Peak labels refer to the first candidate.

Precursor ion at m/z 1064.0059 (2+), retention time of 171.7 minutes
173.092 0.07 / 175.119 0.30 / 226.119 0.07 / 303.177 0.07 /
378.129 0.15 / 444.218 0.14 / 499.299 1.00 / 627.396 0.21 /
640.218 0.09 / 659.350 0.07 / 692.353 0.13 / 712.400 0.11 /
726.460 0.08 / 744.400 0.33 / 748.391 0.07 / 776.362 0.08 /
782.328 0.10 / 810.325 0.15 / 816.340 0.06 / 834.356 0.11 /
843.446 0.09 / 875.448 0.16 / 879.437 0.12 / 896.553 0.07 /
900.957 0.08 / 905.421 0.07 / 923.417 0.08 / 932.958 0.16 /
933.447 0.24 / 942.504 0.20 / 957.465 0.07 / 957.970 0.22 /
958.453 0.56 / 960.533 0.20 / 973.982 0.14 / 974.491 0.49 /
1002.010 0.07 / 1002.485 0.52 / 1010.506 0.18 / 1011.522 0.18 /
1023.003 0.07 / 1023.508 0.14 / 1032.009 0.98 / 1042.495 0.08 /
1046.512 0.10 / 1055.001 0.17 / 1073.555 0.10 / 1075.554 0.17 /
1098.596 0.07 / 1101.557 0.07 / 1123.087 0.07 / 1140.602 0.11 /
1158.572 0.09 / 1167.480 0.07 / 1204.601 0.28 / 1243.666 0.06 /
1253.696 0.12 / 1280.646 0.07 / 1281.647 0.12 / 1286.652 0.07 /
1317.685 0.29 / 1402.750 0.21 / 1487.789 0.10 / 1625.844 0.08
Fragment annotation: 499.299 = y4; 1032.009 = p-CH4SO++; 744.400 = y13++; 175.119 = y1; 1317.685 = y11; 1204.601 = y10; 627.396 = y5; 1055.001 = p-H2O++; 932.958 = y16++; 875.448 = y15++; 378.129 = b3; 810.325 = b7; 712.400 = y13-CH4SO++; 1140.602 = y10-CH4SO; 1487.789 = y13; 640.218 = b5; 843.446 = y15-CH4SO++; 900.957 = y16-CH4SO++; 923.417 = b8; 303.177 = y2; 659.350 = y11++
Candidate sequences:
#1 FDDFDGLLDDSM[+15.9949]IKPVQR (99%)
Mods: oxidation on M12
Formula: C93H143N23O32S
Calculated mass: 2125.9990 Da
Precursor mass error: -0.8 ppm
Intensity explained: 45%
Backbone bonds with an ion: 9 of 17
Precursor neutral mass: 2125.997 Da

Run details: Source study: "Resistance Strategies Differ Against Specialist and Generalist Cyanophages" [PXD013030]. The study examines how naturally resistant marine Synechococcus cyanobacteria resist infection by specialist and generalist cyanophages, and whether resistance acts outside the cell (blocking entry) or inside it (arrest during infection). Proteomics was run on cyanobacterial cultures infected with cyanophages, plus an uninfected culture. The sample: organism: Synechococcus; treatment: cyanophage infection. Enzyme used for proteolysis: trypsin. Note that the data were acquired on Q Exactive with HCD fragmentation.